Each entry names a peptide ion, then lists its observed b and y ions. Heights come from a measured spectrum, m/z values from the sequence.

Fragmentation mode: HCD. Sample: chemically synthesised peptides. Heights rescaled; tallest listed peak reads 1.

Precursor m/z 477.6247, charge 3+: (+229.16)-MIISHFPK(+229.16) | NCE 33
```text
237.168  0.100 = y(2)++
310.702  0.030 = y(3)++
361.211  0.030 = b(1)
376.276  0.120 = y(1)
379.232  0.010 = y(4)++
406.239  0.320 = b(5)++
473.328  1.000 = y(2)
479.773  0.060 = b(6)++
587.379  0.100 = b(3)
620.397  0.080 = y(3)
674.411  0.330 = b(4)
811.470  0.040 = b(5)
```

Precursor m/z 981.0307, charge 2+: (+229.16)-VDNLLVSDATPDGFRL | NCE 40
```text
288.203  0.030 = y(2)
329.239  0.180 = b(1)
435.271  0.010 = y(3)
444.266  0.530 = b(2)
492.293  1.000 = y(4)
558.308  0.440 = b(3)
671.393  0.420 = b(4)
704.373  0.080 = y(6)
784.477  0.310 = b(5)
805.420  0.020 = y(7)
876.457  0.260 = y(8)
883.545  0.110 = b(6)
970.577  0.020 = b(7)
991.484  0.020 = y(9)
1078.516  0.050 = y(10)
1085.604  0.100 = b(8)
1156.641  0.020 = b(9)
1177.585  0.070 = y(11)
1257.689  0.010 = b(10)
1290.669  0.040 = y(12)
1403.753  0.010 = y(13)
1517.796  0.040 = y(14)
1632.823  0.010 = y(15)
```

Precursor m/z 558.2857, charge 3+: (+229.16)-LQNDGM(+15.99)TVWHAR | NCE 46
```text
175.119  0.800 = y(1)
192.111  0.100 = y(3)++
246.156  0.460 = y(2)
285.151  0.050 = y(4)++
343.254  1.000 = b(1)
383.215  0.610 = y(3)
471.313  0.860 = b(2)
569.294  0.860 = y(4)
585.356  0.340 = b(3)
668.363  0.280 = y(5)
700.383  0.650 = b(4)
757.404  0.680 = b(5)
769.410  0.230 = y(6)
904.440  0.040 = b(6)
```

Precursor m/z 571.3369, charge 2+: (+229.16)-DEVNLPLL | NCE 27
```text
132.102  0.020 = y(1)
245.186  0.060 = y(2)
342.239  0.510 = y(3)
455.323  0.020 = y(4)
474.240  0.030 = b(2)
573.308  0.040 = b(3)
687.351  0.470 = b(4)
800.435  1.000 = b(5)
1010.572  0.040 = b(7)
```

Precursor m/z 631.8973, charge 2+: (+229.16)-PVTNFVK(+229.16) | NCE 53
```text
327.223  0.350 = b(1)
376.276  1.000 = y(1)
426.291  1.000 = b(2)
475.344  0.310 = y(2)
527.339  0.470 = b(3)
622.413  0.090 = y(3)
641.382  0.460 = b(4)
736.456  0.030 = y(4)
788.450  0.040 = b(5)
837.503  0.030 = y(5)
```

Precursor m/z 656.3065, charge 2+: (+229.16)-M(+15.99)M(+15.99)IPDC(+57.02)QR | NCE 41
```text
175.119  0.390 = y(1)
303.178  0.060 = y(2)
338.148  0.040 = y(5)++
377.206  0.070 = b(1)
463.208  1.000 = y(3)
524.241  0.060 = b(2)
578.235  0.020 = y(4)
637.325  0.040 = b(3)
675.288  0.370 = y(5)
788.372  0.120 = y(6)
935.407  0.030 = y(7)
```

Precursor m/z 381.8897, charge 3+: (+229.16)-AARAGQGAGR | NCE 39
```text
175.119  0.600 = y(1)
232.140  0.160 = y(2)
264.676  0.300 = b(3)++
301.207  0.330 = b(1)
303.178  0.210 = y(3)
360.199  1.000 = y(4)
372.244  0.460 = b(2)
392.735  0.210 = b(6)++
421.246  0.490 = b(7)++
456.764  0.140 = b(8)++
485.275  0.340 = b(9)++
488.258  0.110 = y(5)
545.279  0.540 = y(6)
616.316  0.600 = y(7)
```

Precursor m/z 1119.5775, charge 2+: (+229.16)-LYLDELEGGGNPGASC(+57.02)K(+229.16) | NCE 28
```text
343.254  0.250 = b(1)
376.276  0.170 = y(1)
506.318  0.240 = b(2)
536.306  0.200 = y(2)
619.402  0.200 = b(3)
623.338  0.220 = y(3)
694.376  0.110 = y(4)
734.429  0.580 = b(4)
848.450  1.000 = y(6)
863.471  0.340 = b(5)
962.493  0.070 = y(7)
976.555  0.290 = b(6)
1019.514  0.210 = y(8)
1076.536  0.140 = y(9)
1133.557  0.480 = y(10)
1162.619  0.080 = b(8)
1219.641  0.130 = b(9)
1262.600  0.270 = y(11)
1375.684  0.140 = y(12)
1390.705  0.490 = b(11)
1504.726  0.280 = y(13)
```

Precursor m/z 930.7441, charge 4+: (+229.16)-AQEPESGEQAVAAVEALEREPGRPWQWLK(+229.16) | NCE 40
```text
301.207  0.110 = b(1)
376.276  0.170 = y(1)
429.266  0.130 = b(2)
489.360  0.060 = y(2)
558.308  0.280 = b(3)
561.321  0.020 = y(11)+++
655.361  0.020 = b(4)
665.709  0.030 = y(14)+++
675.439  0.060 = y(3)
698.906  0.090 = y(9)++
763.427  0.020 = y(10)++
765.425  0.010 = y(17)+++
784.404  0.110 = b(5)
803.498  0.030 = y(4)
822.127  0.010 = y(19)+++
841.478  0.030 = y(11)++
871.436  0.060 = b(6)
888.492  0.020 = y(21)+++
928.457  0.060 = b(7)
931.506  1.000 = y(22)+++
979.524  0.020 = y(24)+++
998.060  0.020 = y(14)++
1054.889  0.030 = y(26)+++
1057.500  0.080 = b(8)
1062.581  0.010 = y(15)++
1086.630  0.060 = y(6)
1140.590  0.020 = y(28)+++
1147.634  0.030 = y(17)++
1183.153  0.030 = y(18)++
1185.558  0.030 = b(9)
1232.687  0.010 = y(19)++
1256.596  0.030 = b(10)
1268.205  0.010 = y(20)++
1332.235  0.010 = y(21)++
1355.664  0.010 = b(11)
1396.805  0.030 = y(9)
1425.267  0.010 = y(23)++
1426.701  0.010 = b(12)
1468.783  0.010 = y(24)++
1581.830  0.030 = y(26)++
```

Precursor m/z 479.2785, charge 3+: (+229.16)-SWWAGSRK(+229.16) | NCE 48
```text
317.202  1.000 = b(1)
376.276  0.880 = y(1)
467.277  0.110 = y(6)++
503.282  0.650 = b(2)
560.317  0.240 = y(7)++
676.430  0.060 = y(4)
689.361  0.200 = b(3)
747.467  0.110 = y(5)
760.398  0.090 = b(4)
```

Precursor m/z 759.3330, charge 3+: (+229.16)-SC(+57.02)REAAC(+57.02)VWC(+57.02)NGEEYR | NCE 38
```text
175.119  0.780 = y(1)
317.171  0.070 = b(3)++
317.202  0.050 = b(1)
338.182  1.000 = y(2)
381.692  0.110 = b(4)++
417.210  0.080 = b(5)++
452.729  0.100 = b(6)++
477.233  0.060 = b(2)
532.744  0.730 = b(7)++
582.279  0.420 = b(8)++
653.289  0.280 = y(5)
675.318  0.280 = b(9)++
755.334  0.170 = b(10)++
767.332  0.330 = y(6)
812.355  0.160 = b(11)++
833.414  0.050 = b(5)
840.866  0.120 = b(12)++
904.451  0.060 = b(6)
905.387  0.260 = b(13)++
927.362  0.430 = y(7)
969.908  0.140 = b(14)++
1051.440  0.080 = b(15)++
1064.481  0.050 = b(7)
1113.442  0.410 = y(8)
1163.550  0.100 = b(8)
1212.510  0.070 = y(9)
1372.541  0.070 = y(10)
```

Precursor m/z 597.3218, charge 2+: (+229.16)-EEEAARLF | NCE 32
```text
166.086  0.120 = y(1)
279.170  0.120 = y(2)
359.213  0.160 = b(1)
435.271  0.030 = y(3)
458.240  1.000 = b(6)++
488.255  0.220 = b(2)
514.782  0.210 = b(7)++
577.346  0.320 = y(5)
617.298  0.460 = b(3)
688.335  0.500 = b(4)
706.388  0.230 = y(6)
759.372  0.320 = b(5)
835.431  0.280 = y(7)
```

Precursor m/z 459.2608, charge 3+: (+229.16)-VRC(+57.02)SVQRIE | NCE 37
```text
148.060  0.210 = y(1)
243.174  0.200 = b(2)++
261.145  0.090 = y(2)
323.189  0.060 = b(3)++
329.239  0.170 = b(1)
366.705  0.180 = b(4)++
416.239  1.000 = b(5)++
417.246  0.150 = y(3)
480.268  0.530 = b(6)++
485.340  0.070 = b(2)
524.272  0.060 = y(8)++
545.304  0.850 = y(4)
644.373  0.330 = y(5)
645.370  0.090 = b(3)
731.405  0.400 = y(6)
732.402  0.130 = b(4)
831.471  0.050 = b(5)
891.435  0.240 = y(7)
959.529  0.070 = b(6)
```

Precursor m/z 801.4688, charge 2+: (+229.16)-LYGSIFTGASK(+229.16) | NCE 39
```text
343.254  1.000 = b(1)
376.276  0.350 = y(1)
463.308  0.360 = y(2)
506.318  0.320 = b(2)
534.345  0.120 = y(3)
563.339  0.210 = b(3)
591.366  0.330 = y(4)
650.371  0.470 = b(4)
692.414  0.280 = y(5)
763.455  0.220 = b(5)
839.482  0.290 = y(6)
910.524  0.130 = b(6)
952.567  0.060 = y(7)
1011.571  0.060 = b(7)
1039.599  0.050 = y(8)
1068.593  0.050 = b(8)
1096.620  0.110 = y(9)
1139.630  0.050 = b(9)
1226.662  0.020 = b(10)
1259.683  0.120 = y(10)
```